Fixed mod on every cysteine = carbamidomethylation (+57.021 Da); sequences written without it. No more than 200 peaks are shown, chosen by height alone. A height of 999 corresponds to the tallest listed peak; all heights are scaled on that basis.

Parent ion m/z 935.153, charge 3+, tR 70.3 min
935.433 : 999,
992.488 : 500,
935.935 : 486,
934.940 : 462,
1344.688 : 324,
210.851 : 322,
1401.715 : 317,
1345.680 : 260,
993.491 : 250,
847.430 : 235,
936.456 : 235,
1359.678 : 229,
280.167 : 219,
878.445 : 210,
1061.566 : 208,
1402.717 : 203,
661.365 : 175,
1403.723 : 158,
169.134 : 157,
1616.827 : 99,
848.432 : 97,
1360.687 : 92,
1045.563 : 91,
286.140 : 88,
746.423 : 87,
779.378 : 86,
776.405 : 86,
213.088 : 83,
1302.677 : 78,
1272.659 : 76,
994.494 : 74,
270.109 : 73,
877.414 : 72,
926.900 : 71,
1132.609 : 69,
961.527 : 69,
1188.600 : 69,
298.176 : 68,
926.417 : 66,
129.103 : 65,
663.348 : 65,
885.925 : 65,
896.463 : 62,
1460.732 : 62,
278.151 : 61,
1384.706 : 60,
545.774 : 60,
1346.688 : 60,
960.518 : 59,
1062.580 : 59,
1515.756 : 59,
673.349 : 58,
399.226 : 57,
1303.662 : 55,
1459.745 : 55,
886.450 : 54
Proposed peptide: KFESGMVVNPVTIGPDATLADAQALMK, probability 99%
Mods: none; Explained intensity: 45%; Backbone bonds with an ion: 13 of 26; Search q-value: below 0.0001; From protein: Inosine-5'-monophosphate dehydrogenase (guaB, Q577G1); Location: 93-119
Annotated peaks: 129.103 -> y1-18, 213.088 -> PD internal, 270.109 -> GPD internal, 278.151 -> y2, 280.167 -> PVT-18 internal, 298.176 -> PVT internal, 661.365 -> y6, 776.405 -> y7, 779.378 -> b7, 847.430 -> y8, 848.432 -> y8 iso1, 878.445 -> b8, 960.518 -> y9, 961.527 -> y9 iso1, 992.488 -> b9, 993.491 -> b9 iso1, 994.494 -> b9 iso2, 1061.566 -> y10, 1132.609 -> y11, 1188.600 -> b11, 1344.688 -> y13, 1384.706 -> b13-18, 1401.715 -> y14, 1402.717 -> y14 iso1, 1403.723 -> y14 iso2, 1459.745 -> b14

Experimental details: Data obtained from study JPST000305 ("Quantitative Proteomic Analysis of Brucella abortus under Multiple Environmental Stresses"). The sample material stems from Brucella abortus. Recorded for this sample: strain: 104-M; material: cells. Proteolysis was carried out with trypsin. The measurements were made on Q Exactive.